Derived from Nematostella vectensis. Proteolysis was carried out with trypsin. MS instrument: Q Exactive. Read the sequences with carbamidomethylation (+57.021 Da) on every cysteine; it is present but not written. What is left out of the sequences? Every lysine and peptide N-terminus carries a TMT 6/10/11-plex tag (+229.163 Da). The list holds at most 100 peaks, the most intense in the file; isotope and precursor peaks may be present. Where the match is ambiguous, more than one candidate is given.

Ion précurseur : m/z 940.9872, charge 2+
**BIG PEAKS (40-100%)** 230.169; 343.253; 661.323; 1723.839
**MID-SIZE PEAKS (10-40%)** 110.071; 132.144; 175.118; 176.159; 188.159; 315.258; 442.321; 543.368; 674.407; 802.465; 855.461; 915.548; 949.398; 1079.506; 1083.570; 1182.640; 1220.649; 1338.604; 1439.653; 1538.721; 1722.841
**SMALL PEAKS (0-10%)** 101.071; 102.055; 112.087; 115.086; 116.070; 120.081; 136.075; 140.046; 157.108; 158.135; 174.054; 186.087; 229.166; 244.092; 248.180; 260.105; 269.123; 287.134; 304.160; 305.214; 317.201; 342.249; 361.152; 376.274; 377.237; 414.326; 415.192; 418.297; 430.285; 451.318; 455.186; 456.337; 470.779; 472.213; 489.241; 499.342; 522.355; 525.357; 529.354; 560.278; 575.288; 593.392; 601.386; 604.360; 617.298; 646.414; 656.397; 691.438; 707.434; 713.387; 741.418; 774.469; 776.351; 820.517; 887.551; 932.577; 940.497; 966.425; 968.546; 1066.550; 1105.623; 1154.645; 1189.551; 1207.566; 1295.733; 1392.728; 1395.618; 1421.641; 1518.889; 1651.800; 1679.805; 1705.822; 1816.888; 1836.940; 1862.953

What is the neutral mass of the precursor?
The expression (m/z − 1.00728) × 2 evaluates to 1879.960 Da.

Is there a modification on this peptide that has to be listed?
Yes, it is modified: oxidation to kynurenine on W7.

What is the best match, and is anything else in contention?
LVTMQIW[Trp->Kynurenin]DTAGQER - 90%

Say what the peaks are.
175.118 y1+ +R
304.160 y2+ +E
489.241 y4+ +GQ
560.278 y5+ +A
661.323 y6+ +T
776.351 y7+ +D
966.425 y8+ +W[Trp->Kynurenin]
1079.506 y9+ +I
1207.566 y10+ +Q
1338.604 y11+ +M
1439.653 y12+ +T
1538.721 y13+ +V
343.253 b1+ +L
442.321 b2+ +V
543.368 b3+ +T
674.407 b4+ +M
802.465 b5+ +Q
915.548 b6+ +I
1105.623 b7+ +W[Trp->Kynurenin]
1220.649 b8+ +D
1392.728 b10+ +TA
157.108 y1-H2O+
287.134 y2-NH3+
415.192 y3-NH3+
472.213 y4-NH3+
949.398 y8-NH3+
1189.551 y10-H2O+
1421.641 y12-H2O+
525.357 b3-H2O+
656.397 b4-H2O+
315.258 a1+
414.326 a2+
646.414 a4+
774.469 a5+
887.551 a6+
186.087 internal GQ
260.105 internal MQ
361.152 internal TMQ
101.071 Imm-Q
102.055 Imm-E
112.087 Imm-R-NH3
230.169 whole tag

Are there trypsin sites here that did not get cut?
None.